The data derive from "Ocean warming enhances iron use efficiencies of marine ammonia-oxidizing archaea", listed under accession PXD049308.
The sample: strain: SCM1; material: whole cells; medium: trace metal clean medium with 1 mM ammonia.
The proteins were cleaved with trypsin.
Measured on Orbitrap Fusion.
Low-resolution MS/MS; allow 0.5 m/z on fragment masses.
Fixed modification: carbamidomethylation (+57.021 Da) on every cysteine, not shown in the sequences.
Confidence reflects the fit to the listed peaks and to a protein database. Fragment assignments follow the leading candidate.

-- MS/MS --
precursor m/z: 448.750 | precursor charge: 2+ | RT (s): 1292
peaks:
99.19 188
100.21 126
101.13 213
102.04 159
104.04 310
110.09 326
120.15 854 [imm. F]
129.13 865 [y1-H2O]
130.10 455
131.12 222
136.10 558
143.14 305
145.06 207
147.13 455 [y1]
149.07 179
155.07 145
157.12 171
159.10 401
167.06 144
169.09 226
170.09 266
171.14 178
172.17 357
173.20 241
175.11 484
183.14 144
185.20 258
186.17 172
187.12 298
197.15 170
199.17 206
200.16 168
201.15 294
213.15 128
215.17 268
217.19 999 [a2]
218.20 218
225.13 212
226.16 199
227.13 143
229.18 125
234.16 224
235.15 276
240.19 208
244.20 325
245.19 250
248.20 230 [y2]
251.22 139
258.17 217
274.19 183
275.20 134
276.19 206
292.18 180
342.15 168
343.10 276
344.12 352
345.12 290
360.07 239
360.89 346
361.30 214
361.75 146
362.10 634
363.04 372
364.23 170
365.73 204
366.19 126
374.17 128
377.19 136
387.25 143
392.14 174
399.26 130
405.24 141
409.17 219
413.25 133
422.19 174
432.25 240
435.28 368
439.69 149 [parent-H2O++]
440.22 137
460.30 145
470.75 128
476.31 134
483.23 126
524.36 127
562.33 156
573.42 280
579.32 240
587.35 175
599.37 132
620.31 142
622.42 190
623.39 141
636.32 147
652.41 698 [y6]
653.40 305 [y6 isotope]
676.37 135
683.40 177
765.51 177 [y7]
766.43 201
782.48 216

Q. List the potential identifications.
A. MISGFITK
Match probability: 98%
Competing matches: none

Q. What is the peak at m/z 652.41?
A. m/z 652.41 is identified as y6, representing the last 6 residues (SGFITK), charge 1+.

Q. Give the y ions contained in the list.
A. y1, y2, y6 and y7.